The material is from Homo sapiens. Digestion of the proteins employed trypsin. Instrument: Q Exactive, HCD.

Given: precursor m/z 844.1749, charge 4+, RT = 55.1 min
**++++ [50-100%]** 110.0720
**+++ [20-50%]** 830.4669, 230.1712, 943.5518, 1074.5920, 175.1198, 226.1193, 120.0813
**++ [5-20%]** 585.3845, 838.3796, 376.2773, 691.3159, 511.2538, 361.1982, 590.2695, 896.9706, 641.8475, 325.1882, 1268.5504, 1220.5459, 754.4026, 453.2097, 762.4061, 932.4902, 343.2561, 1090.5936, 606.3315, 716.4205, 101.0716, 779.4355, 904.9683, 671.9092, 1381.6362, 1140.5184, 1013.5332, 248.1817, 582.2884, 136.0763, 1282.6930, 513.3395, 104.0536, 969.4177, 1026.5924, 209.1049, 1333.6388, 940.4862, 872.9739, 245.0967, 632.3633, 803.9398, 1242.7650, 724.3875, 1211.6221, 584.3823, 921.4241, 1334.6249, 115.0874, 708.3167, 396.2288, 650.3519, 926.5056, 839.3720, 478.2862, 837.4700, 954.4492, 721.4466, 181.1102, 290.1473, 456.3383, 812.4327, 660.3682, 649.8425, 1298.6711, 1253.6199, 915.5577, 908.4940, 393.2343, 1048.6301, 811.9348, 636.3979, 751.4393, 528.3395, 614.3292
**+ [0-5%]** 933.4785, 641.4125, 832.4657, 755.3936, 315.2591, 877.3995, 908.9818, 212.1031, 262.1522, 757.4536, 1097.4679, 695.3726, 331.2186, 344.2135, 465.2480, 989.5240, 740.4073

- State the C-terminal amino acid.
  Arginine (R)

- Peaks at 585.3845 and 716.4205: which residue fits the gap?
  The distance between the peaks is 131.0360, which fits the residue mass of methionine (M), 131.0405.

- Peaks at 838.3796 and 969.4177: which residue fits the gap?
  The gap is 131.0381, which matches methionine (M), residue mass 131.0405.

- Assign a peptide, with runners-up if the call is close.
  1. [+229.1629]-LLEMNLM[+15.9949]HAPQVADAILGNQMFTHYDR (prob. 95%)

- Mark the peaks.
  175.1198 [y1]; 290.1473 [y2]; 453.2097 [y3]; 590.2695 [y4]; 691.3159 [y5]; 838.3796 [y6]; 969.4177 [y7]; 1268.5504 [y10]; 1381.6362 [y11]; 343.2561 [b1]; 456.3383 [b2]; 585.3845 [b3]; 716.4205 [b4]; 830.4669 [b5]; 943.5518 [b6]; 1090.5936 [b7]; 614.3292 [b8²⁺]; 1298.6711 [b9]; 649.8425 [b9²⁺]; 762.4061 [b11²⁺]; 811.9348 [b12²⁺]; 904.9683 [b14²⁺]; 940.4862 [b15²⁺]; 1026.5924 [b7-CH4SO]; 315.2591 [a1]; 915.5577 [a6]; 181.1102 [int(HA-CO)]; 209.1049 [int(HA)]; 226.1193 [int(PQ)]; 325.1882 [int(PQV)]; 511.2538 [int(PQVAD)]; 582.2884 [int(PQVADA)]; 101.0716 [Imm-Q]; 104.0536 [Imm-M]; 110.0720 [Imm-H]; 120.0813 [Imm-F]; 136.0763 [Imm-Y]; 230.1712 [intact tag]; 812.4327 [b12²⁺ 13C]

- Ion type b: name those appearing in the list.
  b1, b2, b3, b4, b5, b6, b7, b8, b9, b11, b12, b14 and b15.

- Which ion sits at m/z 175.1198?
  The identity of the m/z 175.1198 peak is y1: the last residue (R), charge 1+.

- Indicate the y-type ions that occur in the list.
  y1, y2, y3, y4, y5, y6, y7, y10 and y11.

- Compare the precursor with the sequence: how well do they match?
  That is an error of +2.5 ppm, since the calculated m/z is 844.1728.